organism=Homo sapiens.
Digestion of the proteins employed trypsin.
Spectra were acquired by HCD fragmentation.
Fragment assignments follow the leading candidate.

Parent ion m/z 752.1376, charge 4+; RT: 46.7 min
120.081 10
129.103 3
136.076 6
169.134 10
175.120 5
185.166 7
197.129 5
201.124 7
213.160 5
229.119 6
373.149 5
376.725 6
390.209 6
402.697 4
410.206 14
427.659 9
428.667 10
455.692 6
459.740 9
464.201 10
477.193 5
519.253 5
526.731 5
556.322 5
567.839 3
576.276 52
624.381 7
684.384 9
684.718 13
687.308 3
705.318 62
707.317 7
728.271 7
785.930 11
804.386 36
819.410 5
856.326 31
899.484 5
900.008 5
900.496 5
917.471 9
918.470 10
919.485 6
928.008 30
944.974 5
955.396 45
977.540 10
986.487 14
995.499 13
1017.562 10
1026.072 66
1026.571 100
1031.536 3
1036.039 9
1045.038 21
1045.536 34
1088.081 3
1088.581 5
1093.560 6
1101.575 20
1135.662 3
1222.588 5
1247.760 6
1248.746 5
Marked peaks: {"internal VP-CO": 169.13, "y1": 175.12, "internal VL-CO": 185.17, "internal VP": 197.13, "internal SI": 201.12, "internal VL": 213.16, "internal VE": 229.12, "y3": 390.21, "y7 2+": 402.70, "b7 2+": 428.67, "y4": 519.25, "b9 2+": 526.73, "y5": 576.28, "y19 3+": 684.38, "y19 3+ iso1": 684.72, "y6-H2O": 687.31, "y6": 705.32, "b6": 728.27, "y14 2+": 785.93, "y7": 804.39, "b7": 856.33, "y8": 917.47, "y8 iso1": 918.47, "y17-NH3 2+": 919.49, "y17 2+": 928.01, "b17 2+": 944.97, "b8": 955.40, "y18 2+": 977.54, "b18-H2O 2+": 986.49, "b18 2+": 995.50, "y19-NH3 2+": 1017.56, "y19 2+": 1026.07, "y19 2+ iso1": 1026.57, "b19 2+": 1045.04, "b19 2+ iso1": 1045.54, "b20 2+": 1101.58}
Proposed peptide: MQEHSDQVPVGNIPRSITVLVEGENTR, probability 0.99
Calculated mass: 3004.5036 Da | Precursor mass error: +5.9 ppm | Matched intensity: 80% | Protein: DNA replication licensing factor MCM7 (MCM7, P33993) | Organism: Homo sapiens | Observed mass: 3004.521 Da | Residues the ladder does not order: M1-D6, G11-I13, P14-I17, N25-T26